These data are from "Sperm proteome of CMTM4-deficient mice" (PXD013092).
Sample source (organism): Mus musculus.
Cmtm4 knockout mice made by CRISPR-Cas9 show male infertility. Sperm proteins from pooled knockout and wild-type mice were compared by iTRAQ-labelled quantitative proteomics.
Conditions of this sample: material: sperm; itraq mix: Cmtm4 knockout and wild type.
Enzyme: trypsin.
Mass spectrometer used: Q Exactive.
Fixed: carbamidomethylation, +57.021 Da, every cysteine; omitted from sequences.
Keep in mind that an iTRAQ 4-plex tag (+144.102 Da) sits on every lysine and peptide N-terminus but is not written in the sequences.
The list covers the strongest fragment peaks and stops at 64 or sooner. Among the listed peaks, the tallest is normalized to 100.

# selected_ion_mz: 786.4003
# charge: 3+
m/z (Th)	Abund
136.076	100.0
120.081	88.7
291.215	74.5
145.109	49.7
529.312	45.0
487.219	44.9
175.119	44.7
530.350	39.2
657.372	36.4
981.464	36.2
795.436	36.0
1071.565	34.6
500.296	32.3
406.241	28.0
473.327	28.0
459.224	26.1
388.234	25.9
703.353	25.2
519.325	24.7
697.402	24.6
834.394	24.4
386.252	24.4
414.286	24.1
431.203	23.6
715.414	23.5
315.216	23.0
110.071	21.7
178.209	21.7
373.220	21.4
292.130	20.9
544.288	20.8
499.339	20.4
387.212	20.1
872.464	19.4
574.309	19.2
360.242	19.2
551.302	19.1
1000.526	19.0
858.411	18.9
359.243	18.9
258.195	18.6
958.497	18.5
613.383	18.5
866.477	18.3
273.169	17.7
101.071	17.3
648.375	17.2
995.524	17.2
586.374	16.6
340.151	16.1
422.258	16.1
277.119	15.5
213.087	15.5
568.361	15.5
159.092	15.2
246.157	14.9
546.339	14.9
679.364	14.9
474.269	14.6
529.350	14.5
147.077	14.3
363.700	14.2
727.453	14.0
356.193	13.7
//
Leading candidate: GIVDQSQQAYQEAFEIS(+27.99)K (fairly confident)
Modified residues: formylation on S17
Formula: C98[13C]6H161N25[15N]2O35
Mass error: +0.0 ppm
Explained intensity: 42%
Cleavages seen: 14 of 17
Precursor neutral mass: 2356.179 Da
Order not shown by the fragments: G1-I2, S6-Q7, Y10-Q11
Identified fragments:
| m/z | ion |
|---|---|
| 101.07 | immonium Q |
| 120.08 | immonium F |
| 136.08 | immonium Y |
| 145.11 | whole tag |
| 291.22 | y1 |
| 315.22 | b2 |
| 388.23 | y2-H2O |
| 406.24 | y2 |
| 414.29 | b3 |
| 519.33 | y3 |
| 529.31 | b4 |
| 648.38 | y4 |
| 657.37 | b5 |
| 795.44 | y5 |
| 866.48 | y6 |
| 872.46 | b7 |
| 995.52 | y7 |
| 1000.53 | b8 |
| 1071.57 | b9 |